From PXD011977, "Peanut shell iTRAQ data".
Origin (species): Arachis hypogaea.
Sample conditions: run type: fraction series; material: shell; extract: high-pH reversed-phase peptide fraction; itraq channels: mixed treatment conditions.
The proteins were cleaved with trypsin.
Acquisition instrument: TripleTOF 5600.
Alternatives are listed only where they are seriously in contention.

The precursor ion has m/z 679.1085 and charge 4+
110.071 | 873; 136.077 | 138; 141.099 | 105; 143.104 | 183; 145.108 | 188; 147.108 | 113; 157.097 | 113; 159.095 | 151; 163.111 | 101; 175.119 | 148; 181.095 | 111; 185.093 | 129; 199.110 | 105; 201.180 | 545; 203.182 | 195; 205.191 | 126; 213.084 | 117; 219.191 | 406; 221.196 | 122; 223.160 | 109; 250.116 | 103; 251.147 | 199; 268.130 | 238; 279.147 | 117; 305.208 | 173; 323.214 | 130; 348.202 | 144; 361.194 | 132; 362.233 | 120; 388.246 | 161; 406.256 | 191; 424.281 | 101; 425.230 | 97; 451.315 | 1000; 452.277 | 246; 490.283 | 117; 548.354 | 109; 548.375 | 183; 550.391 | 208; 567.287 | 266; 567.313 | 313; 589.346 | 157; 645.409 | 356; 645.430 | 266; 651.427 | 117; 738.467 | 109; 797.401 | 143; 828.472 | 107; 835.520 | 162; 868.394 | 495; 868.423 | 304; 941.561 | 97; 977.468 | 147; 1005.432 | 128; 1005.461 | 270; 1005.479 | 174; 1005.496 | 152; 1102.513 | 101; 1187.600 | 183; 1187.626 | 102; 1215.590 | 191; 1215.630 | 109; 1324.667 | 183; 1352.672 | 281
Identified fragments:
| m/z | ion |
|---|---|
| 451.315 | y1 |
| 550.391 | y2 |
| 651.427 | y3 |
| 738.467 | y4 |
| 835.520 | y5 |
| 452.277 | b1 |
| 567.313 | b2 |
| 868.423 | b4 |
| 1005.479 | b5 |
| 1102.513 | b6 |
| 1215.590 | b7 |
| 1352.672 | b8 |
| 797.401 | b10^2 |
| 424.281 | a1 |
| 1324.667 | a8 |
| 348.202 | int. HPI |
| 589.346 | int. PIHLQ |
| 110.071 | immonium H |
Proposed sequence: [iTRAQ8plex]-FDWDHPIHLQPTSPSTVK[iTRAQ8plex] (prob. 0.99)
Modified residues: an iTRAQ 8-plex tag on the N-terminus and an iTRAQ 8-plex tag on K18 | Protein: UDP-glucose 6-dehydrogenase (Ahy_A04g017558, A0A445DBF2) | Organism: Arachis hypogaea | Neutral mass: 2712.405 Da | Residues the ladder does not order: W3-D4, L9-Q10, P11-S13